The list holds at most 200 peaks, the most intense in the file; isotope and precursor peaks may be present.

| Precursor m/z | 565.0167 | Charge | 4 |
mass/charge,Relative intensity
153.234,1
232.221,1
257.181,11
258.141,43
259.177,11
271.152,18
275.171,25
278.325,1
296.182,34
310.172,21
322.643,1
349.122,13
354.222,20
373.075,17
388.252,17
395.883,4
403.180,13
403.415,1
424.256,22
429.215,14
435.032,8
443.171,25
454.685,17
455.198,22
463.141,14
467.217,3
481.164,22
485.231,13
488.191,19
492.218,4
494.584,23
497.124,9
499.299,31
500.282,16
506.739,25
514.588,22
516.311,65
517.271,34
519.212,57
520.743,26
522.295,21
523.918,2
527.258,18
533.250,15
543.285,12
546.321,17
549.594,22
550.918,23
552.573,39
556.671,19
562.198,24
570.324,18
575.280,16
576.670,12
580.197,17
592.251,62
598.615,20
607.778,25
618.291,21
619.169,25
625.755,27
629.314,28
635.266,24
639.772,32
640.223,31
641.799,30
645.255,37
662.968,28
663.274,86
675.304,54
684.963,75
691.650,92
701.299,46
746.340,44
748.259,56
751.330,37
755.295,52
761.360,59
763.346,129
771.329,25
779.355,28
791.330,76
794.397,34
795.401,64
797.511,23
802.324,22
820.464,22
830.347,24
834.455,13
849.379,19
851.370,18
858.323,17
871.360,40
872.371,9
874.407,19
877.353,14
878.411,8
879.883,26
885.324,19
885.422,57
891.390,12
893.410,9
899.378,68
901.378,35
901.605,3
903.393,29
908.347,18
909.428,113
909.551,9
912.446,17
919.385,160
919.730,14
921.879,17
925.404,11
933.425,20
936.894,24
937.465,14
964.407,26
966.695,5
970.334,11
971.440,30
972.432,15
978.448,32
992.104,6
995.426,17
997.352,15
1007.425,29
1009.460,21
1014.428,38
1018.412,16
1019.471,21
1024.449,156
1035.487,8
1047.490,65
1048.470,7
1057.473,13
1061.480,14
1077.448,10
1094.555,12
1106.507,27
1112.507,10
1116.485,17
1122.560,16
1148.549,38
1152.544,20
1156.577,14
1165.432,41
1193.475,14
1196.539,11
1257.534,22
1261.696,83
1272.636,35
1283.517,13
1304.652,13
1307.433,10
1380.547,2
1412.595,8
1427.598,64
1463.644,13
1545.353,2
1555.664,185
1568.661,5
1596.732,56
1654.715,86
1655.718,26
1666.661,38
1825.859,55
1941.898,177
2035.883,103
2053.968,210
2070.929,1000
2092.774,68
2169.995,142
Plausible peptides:
1. SVEDRFDQQKN[Deamidated]DYDQLQK [0.99]
Modified residues: deamidation on N11 | Chemical formula: C95H145N27O37 | Theoretical neutral mass: 2256.0295 Da | Mass error: +3.6 ppm | Explained intensity: 30% | Protein: Desmoplakin (DSP, P15924) | Location: 1127-1144 | Measured neutral mass: 2256.038 Da | Stretches of unproven order: D4-D7, Y13-D14, Q17-K18
Fragment assignments: 2070.929 y16; 1941.898 y15; 1024.449 y8; 2169.995 y17; 909.428 y7; 516.311 y4; 258.141 y2-NH3; 871.360 b14²⁺; 794.397 y6; 971.440 y15²⁺; 1007.425 y8-NH3; 275.171 y2; 1152.544 y9; 849.379 b7; 388.252 y3; 485.231 int(DQLQ); 1463.644 b12

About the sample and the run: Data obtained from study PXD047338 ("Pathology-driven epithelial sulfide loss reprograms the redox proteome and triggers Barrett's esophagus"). Origin (species): Homo sapiens. Sample conditions: material: esophageal biopsy. Digest: trypsin. MS/MS acquired on timsTOF Pro 2.